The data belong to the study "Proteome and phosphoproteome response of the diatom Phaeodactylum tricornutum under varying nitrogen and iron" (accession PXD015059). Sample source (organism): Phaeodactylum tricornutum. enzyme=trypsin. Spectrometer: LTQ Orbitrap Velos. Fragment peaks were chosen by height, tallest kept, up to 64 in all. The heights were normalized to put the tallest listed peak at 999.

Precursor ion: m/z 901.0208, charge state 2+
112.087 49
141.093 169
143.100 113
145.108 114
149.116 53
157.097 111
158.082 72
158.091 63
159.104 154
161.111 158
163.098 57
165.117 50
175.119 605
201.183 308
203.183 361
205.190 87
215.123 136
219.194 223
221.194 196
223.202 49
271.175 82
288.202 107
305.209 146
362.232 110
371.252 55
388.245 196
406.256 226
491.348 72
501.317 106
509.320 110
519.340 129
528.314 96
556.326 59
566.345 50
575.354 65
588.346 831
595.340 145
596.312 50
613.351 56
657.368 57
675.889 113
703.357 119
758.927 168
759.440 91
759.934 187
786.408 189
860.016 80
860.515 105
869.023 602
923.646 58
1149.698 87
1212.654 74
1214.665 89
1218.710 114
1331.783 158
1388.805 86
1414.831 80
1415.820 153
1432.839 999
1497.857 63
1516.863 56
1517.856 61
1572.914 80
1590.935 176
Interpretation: [iTRAQ8plex]-TLK[iTRAQ8plex]M[Oxidation]DSNVLR - secure
Modifications: an iTRAQ 8-plex tag on the N-terminus, an iTRAQ 8-plex tag on K3 and oxidation on M4
Monoisotopic mass: 1800.0389 Da
Protein match: Small ribosomal subunit protein bS6c (rps6, A0T0L0)
Species: Phaeodactylum tricornutum
Assignments:
  588.346 y_5+
  175.119 y_1+
  869.023 prec-CH4SO++
  406.256 b_1+
  786.408 y_7-CH4SO+
  519.340 b_2+
  1218.710 y_8-CH4SO+
  288.202 y_2+
  501.317 y_4+
  271.175 y_2-NH3+
  491.348 a_2+
  158.091 y_1-NH3+
  923.646 a_3+
  112.087 immonium R-NH3